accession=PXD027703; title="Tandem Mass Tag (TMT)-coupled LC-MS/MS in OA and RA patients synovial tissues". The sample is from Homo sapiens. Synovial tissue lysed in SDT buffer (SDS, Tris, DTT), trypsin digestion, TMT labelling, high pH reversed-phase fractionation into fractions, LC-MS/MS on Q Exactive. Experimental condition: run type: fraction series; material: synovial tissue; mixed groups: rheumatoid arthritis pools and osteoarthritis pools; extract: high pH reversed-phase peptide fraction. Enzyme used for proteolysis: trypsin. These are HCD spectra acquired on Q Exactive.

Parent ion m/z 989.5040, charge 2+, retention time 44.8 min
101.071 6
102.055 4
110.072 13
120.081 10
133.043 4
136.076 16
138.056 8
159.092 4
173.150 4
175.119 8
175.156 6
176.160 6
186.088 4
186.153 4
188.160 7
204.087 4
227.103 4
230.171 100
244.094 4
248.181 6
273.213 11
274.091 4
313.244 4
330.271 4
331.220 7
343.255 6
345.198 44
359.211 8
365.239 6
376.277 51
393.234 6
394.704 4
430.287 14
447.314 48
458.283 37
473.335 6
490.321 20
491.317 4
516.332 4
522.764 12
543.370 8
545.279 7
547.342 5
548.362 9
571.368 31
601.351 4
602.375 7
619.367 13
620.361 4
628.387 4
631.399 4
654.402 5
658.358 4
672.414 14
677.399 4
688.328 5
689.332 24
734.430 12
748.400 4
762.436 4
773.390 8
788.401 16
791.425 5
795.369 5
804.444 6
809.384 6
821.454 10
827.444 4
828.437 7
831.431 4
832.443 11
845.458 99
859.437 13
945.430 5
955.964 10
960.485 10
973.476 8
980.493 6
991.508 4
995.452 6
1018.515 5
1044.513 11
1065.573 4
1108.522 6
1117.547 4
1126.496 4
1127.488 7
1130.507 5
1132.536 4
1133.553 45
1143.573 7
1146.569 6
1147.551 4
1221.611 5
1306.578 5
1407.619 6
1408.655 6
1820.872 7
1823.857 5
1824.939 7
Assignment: (tmt)-DLLTC(cam)WDPEENK(tmt) 99%
Modified residues: a TMT 6/10/11-plex tag on the N-terminus, carbamidomethylation on C5 and a TMT 6/10/11-plex tag on K12; Molecular formula: C81[13C]8H138N18[15N]2O28S; Monoisotopic mass: 1976.9919 Da; Precursor error: +0.8 ppm; Cleavages seen: 11 of 11; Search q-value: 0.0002; Residues whose order the peaks leave open: none
Interpreted peaks: 230.171 tag ion | 845.458 y5 | 376.277 y1 | 1133.553 b7 | 345.198 b1 | 458.283 b2 | 571.368 b3 | 490.321 y2 | 430.287 a2 | 672.414 b4 | 619.367 y3 | 832.443 b5 | 960.485 y6 | 543.370 a3 | 828.437 y5-NH3 | 1146.569 y7 | 980.493 p-H2O 2+ | 1018.515 b6 | 1306.578 y8 | 654.402 b4-H2O | 159.092 immonium W | 102.055 immonium E | 748.400 y4 | 227.103 PE internal | 827.444 y5-H2O | 601.351 y3-H2O | 133.043 immonium C(cam) | 244.094 EN internal